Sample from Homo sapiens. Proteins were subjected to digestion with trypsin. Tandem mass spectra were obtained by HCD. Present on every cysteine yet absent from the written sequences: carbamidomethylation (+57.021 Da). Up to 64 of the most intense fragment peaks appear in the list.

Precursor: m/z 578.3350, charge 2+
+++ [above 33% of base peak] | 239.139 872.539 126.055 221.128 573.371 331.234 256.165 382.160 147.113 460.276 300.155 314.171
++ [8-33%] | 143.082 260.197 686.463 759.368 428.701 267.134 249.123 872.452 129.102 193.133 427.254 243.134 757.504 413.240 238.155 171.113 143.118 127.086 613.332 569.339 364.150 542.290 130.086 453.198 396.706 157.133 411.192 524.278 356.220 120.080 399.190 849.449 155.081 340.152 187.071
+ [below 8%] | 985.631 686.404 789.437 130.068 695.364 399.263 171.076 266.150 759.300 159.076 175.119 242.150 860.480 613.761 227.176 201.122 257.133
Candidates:
* [Acetyl]-QLDALLEALK (prob. 0.99)
Modified residues: acetylation on the N-terminus
Bond coverage: 6 of 9
Protein: Laminin subunit beta-2 (LAMB2, P55268)
Measured neutral mass: 1154.655 Da
Order not fixed by the main ion series: L2-D3, A4-L6
Peak annotations: 129.102 = y1-H2O; 130.086 = y1-NH3; 143.082 = a1; 147.113 = y1; 171.076 = b1; 256.165 = a2; 260.197 = y2; 266.150 = b2-H2O; 267.134 = b2-NH3; 300.155 = internal LDA; 314.171 = internal LEA; 331.234 = y3; 356.220 = internal LLE; 382.160 = b3-NH3; 399.190 = b3; 413.240 = internal LDAL; 427.254 = internal ALLE; 453.198 = b4-NH3; 460.276 = y4